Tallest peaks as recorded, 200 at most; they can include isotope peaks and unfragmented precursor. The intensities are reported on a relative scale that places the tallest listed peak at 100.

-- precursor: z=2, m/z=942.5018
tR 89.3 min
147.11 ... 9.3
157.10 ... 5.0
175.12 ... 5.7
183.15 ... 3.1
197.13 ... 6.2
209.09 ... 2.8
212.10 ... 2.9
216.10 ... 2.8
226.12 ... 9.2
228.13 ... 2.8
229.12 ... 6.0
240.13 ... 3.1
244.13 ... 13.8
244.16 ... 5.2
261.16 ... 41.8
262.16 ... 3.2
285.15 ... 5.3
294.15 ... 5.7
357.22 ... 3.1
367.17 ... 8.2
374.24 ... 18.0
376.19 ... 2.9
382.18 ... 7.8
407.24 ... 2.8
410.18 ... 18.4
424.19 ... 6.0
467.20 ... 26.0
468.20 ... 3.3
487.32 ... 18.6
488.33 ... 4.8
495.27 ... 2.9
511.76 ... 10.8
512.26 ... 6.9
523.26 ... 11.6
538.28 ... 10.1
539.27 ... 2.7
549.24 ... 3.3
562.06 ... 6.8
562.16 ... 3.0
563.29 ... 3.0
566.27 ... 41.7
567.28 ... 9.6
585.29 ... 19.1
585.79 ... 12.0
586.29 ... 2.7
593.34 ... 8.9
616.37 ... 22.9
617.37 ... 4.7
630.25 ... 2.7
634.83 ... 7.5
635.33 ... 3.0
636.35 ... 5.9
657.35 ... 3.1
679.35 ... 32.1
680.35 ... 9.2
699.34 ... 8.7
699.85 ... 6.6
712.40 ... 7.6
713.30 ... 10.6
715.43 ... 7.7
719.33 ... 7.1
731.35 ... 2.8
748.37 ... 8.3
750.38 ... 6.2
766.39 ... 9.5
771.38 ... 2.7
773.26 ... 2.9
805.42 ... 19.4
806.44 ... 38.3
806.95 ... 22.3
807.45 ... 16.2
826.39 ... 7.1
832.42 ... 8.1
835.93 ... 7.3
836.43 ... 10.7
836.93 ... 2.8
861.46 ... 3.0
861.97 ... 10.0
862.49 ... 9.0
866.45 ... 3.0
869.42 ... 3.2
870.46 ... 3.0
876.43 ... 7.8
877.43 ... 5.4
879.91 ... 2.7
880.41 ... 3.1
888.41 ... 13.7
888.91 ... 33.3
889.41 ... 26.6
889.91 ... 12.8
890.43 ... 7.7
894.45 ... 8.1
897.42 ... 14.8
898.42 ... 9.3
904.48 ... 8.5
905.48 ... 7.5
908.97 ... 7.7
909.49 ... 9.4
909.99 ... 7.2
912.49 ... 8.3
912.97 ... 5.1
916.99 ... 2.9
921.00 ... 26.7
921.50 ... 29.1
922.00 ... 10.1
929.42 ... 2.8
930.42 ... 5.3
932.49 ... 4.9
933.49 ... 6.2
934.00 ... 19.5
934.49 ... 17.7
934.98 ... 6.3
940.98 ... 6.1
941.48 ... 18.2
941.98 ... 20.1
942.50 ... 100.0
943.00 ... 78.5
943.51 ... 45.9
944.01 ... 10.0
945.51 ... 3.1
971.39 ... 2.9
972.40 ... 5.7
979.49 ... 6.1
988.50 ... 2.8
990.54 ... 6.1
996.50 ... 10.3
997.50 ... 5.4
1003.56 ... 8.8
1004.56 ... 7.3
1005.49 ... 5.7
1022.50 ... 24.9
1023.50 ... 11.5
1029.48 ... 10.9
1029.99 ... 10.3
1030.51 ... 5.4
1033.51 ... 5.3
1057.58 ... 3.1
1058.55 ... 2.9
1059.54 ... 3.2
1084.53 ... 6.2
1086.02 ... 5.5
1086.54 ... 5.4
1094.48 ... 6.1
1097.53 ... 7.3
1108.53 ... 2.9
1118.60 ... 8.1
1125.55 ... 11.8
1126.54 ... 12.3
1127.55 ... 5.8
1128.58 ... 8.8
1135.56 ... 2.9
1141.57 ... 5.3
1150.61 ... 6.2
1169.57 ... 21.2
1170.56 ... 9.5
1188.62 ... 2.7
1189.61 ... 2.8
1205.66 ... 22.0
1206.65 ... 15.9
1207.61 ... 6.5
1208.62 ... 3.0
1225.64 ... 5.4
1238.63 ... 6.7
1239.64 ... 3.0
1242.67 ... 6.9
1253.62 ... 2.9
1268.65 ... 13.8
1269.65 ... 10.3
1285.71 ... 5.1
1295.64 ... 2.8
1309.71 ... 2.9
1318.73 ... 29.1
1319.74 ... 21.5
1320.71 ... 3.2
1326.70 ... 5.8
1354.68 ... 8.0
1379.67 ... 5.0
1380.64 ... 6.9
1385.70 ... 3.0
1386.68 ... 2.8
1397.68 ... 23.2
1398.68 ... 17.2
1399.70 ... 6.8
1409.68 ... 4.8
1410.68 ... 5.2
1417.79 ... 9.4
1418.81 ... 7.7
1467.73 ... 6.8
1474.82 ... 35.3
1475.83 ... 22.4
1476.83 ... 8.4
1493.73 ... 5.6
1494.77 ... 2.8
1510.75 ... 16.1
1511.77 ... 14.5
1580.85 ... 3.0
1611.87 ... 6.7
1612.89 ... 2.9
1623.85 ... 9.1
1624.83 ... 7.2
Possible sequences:
1. (carb)-TQHGVLSQQFVELINK (prob. 99%)
Modifications: carbamylation on the N-terminus
Calculated mass: 1882.9901 Da
Mass error: -0.6 ppm
Backbone bonds with an ion: 14 of 15
Organism: Homo sapiens
Measured neutral mass: 1882.989 Da
Fragment annotation: 147.11 (y1) | 157.10 (internal-GV) | 216.10 (internal-SQ) | 228.13 (internal-IN) | 229.12 (internal-VE) | 244.13 (y2-NH3) | 261.16 (y2) | 262.16 (y2 M+1) | 357.22 (y3-NH3) | 374.24 (y3) | 376.19 (internal-FVE) | 382.18 (a3) | 407.24 (internal-HGVL) | 410.18 (b3) | 467.20 (b4) | 468.20 (b4 M+1) | 487.32 (y4) | 488.33 (y4 M+1) | 511.76 (b9^2+) | 512.26 (b9^2+ M+1) | 538.28 (a5) | 539.27 (a5 M+1) | 549.24 (b5-NH3) | 566.27 (b5) | 567.28 (b5 M+1) | 585.29 (b10^2+) | 585.79 (b10^2+ M+1) | 586.29 (b10^2+ M+2) | 616.37 (y5) | 617.37 (y5 M+1) | 634.83 (b11^2+) | 635.33 (b11^2+ M+1) | 679.35 (b6) | 680.35 (b6 M+1) | 699.34 (b12^2+) | 715.43 (y6) | 748.37 (b7-H2O) | 766.39 (b7) | 806.44 (y14^2+) | 806.95 (y14^2+ M+1) | 807.45 (y14^2+ M+2) | 861.97 (y15-NH3^2+) | 866.45 (a8) | 876.43 (b8-H2O) | 877.43 (b8-H2O M+1) | 894.45 (b8) | 933.49 (p-H2O^2+) | 934.00 (p-NH3^2+) | 934.49 (p-NH3^2+ M+1) | 942.50 (p^2+) | 943.00 (p^2+ M+1) | 943.51 (p^2+ M+2) | 944.01 (p^2+ M+3) | 1022.50 (b9) | 1023.50 (b9 M+1) | 1141.57 (a10) | 1169.57 (b10) | 1170.56 (b10 M+1) | 1188.62 (y10-NH3) | 1189.61 (y10-NH3 M+1) | 1205.66 (y10) | 1268.65 (b11) | 1269.65 (b11 M+1) | 1318.73 (y11) | 1319.74 (y11 M+1) | 1379.67 (b12-H2O) | 1380.64 (b12-NH3) | 1397.68 (b12) | 1398.68 (b12 M+1) | 1417.79 (y12) | 1474.82 (y13) | 1475.83 (y13 M+1) | 1476.83 (y13 M+2) | 1493.73 (b13-NH3) | 1510.75 (b13) | 1611.87 (y14) | 1623.85 (b14)

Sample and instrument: The sample was taken from Homo sapiens. Experimental condition: strain: NB4; material: cells; medium: RPMI-1640; method: label-free nanoLC-MS/MS, Q Exactive, Top10 HCD. Protease for the digest: trypsin. For these spectra the fragmentation method was HCD.